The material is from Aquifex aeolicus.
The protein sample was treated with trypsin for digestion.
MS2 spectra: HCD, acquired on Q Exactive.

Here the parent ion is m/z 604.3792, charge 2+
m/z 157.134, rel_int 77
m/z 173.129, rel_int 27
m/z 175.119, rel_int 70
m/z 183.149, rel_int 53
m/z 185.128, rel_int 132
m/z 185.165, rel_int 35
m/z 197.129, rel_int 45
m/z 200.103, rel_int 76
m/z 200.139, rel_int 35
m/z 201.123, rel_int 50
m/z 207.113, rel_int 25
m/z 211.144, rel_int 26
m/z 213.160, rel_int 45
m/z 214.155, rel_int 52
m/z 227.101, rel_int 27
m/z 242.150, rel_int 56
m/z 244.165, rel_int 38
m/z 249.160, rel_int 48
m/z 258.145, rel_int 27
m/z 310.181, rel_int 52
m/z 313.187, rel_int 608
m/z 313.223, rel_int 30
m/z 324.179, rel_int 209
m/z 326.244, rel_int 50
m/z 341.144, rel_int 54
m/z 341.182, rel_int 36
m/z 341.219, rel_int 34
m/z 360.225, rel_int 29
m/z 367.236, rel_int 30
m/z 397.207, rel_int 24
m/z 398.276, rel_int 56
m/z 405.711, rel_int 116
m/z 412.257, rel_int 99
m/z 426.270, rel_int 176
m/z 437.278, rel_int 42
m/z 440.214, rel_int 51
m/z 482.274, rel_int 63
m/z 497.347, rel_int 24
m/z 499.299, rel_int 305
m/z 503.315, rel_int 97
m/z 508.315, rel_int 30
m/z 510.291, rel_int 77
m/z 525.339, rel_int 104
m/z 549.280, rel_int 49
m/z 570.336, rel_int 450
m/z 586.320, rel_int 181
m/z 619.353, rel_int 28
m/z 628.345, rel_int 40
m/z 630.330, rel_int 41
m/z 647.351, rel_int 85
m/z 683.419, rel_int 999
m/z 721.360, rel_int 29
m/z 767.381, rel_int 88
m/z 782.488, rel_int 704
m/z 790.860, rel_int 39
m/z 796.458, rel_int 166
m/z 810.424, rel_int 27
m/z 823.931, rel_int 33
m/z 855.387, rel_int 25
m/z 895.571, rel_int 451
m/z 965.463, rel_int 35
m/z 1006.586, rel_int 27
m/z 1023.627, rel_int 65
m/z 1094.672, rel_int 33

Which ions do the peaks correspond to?
y1 +R at 175.119, y4 +PVQ at 499.299, y5 +A at 570.336, y6 +I at 683.419, y7 +V at 782.488, y8 +L at 895.571, y9 +Q at 1023.627, y10 +A at 1094.672, b2 +IA at 185.128, b3 +Q at 313.187, b4 +L at 426.270, b5 +V at 525.339, y4-NH3 at 482.274, b5-NH3 at 508.315, a2 at 157.134, a4 at 398.276, a5 at 497.347, internal-LV-CO at 185.165, internal-PV at 197.129, internal-AQ at 200.103, internal-LV at 213.160, internal-QL-CO at 214.155, internal-QL at 242.150, internal-LVI at 326.244, internal-QLV at 341.219, internal-AQLV at 412.257

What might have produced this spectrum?
IAQLVIAPVQR, 0.99

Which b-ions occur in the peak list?
b2, b3, b4 and b5.